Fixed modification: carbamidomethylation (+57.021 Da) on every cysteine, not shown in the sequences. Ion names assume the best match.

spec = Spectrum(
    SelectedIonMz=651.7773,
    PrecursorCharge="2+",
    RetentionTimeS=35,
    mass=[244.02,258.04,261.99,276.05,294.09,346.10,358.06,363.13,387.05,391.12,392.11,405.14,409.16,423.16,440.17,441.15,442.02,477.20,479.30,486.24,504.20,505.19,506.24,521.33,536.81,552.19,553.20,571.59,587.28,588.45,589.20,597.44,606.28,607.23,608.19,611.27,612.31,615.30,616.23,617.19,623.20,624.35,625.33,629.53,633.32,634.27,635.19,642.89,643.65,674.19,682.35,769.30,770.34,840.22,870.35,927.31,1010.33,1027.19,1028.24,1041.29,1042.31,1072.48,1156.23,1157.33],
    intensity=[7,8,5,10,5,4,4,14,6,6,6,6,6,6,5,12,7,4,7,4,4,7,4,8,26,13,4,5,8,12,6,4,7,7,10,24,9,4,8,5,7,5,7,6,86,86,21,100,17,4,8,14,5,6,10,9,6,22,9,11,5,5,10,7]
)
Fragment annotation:
b2-H2O+: 244.02
y2-H2O+: 258.04
b2+: 261.99
y2+: 276.05
b3-H2O+: 358.06
y3-H2O+: 387.05
y3+: 405.14
y4+: 552.19
y4+ isotope: 553.20
b5+: 623.20
precursor-H2O++: 642.89
y6+: 840.22
y7+: 927.31
b8-NH3+: 1010.33
b8+: 1027.19
b8+ isotope: 1028.24
y8+: 1041.29
y8+ isotope: 1042.31
b9+: 1156.23
b9+ isotope: 1157.33
Likeliest peptide: CTNSCKFEEK
Match confidence: high, 99%
Formula: C52H83N15O20S2
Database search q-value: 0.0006

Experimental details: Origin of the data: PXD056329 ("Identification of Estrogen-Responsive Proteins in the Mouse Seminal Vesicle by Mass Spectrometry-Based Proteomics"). In terms of species, the sample is from Mus musculus. Sample conditions: strain: CD-1; material: seminal vesicle; health: orchidectomized; treatment: vehicle (corn oil); time: 5 days daily injection, 24 h after last dose. Cleavage enzyme: trypsin. Analysis was carried out on LTQ Orbitrap Velos. Fragment tolerance: 0.5 m/z.